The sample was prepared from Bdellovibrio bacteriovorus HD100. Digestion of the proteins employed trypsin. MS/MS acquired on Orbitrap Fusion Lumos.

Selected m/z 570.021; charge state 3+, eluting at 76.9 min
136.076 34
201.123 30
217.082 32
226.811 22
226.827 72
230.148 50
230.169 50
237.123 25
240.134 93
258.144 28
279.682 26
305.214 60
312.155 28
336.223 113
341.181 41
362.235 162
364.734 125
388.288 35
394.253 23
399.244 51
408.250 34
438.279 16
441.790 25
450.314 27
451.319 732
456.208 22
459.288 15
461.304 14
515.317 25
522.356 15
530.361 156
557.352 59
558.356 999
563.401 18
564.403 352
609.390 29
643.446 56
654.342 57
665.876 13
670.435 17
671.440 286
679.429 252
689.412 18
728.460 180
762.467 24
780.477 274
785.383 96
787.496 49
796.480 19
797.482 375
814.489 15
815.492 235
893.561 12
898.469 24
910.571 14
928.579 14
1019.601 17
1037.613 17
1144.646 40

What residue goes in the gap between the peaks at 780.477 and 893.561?
The residue matching the gap of 113.084 is leucine or isoleucine (L/I), residue mass 113.084.

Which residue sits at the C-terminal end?
Lysine (K)

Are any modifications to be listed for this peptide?
Yes, it has a TMTpro tag on the N-terminus and a TMTpro tag on K11.

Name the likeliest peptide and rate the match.
(+304.21)-GPVIGSLTDIK(+304.21)
Confidence in the match: 99%
Competing matches: none

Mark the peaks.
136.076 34 ?
201.123 30 SL internal
217.082 32 TD internal
226.811 22 ?
226.827 72 ?
230.148 50 ?
230.169 50 ?
237.123 25 ?
240.134 93 IGS-H2O internal
258.144 28 IGS internal
279.682 26 ?
305.214 60 cleaved tag
312.155 28 ?
336.223 113 ?
341.181 41 ?
362.235 162 b1
364.734 125 ?
388.288 35 ?
394.253 23 ?
399.244 51 ?
408.250 34 ?
438.279 16 y5-H2O 2+
441.790 25 ?
450.314 27 ?
451.319 732 y1
456.208 22 ?
459.288 15 b2
461.304 14 ?
515.317 25 ?
522.356 15 ?
530.361 156 a3
557.352 59 ?
558.356 999 b3
563.401 18 ?
564.403 352 y2
609.390 29 ?
643.446 56 a4
654.342 57 ?
665.876 13 ?
670.435 17 ?
671.440 286 b4
679.429 252 y3
689.412 18 ?
728.460 180 b5
762.467 24 y4-H2O
780.477 274 y4
785.383 96 ?
787.496 49 a6
796.480 19 ?
797.482 375 b6-H2O
814.489 15 ?
815.492 235 b6
893.561 12 y5
898.469 24 ?
910.571 14 b7-H2O
928.579 14 b7
1019.601 17 y7-H2O
1037.613 17 y7
1144.646 40 b9

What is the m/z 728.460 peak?
m/z 728.460 is b5: the first 5 residues (GPVIG), charge 1+.

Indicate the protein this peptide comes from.
Putative GTP cyclohydrolase, riboflavin biosynthesis (Bd1533, Q6MMU0), residues 34 to 44.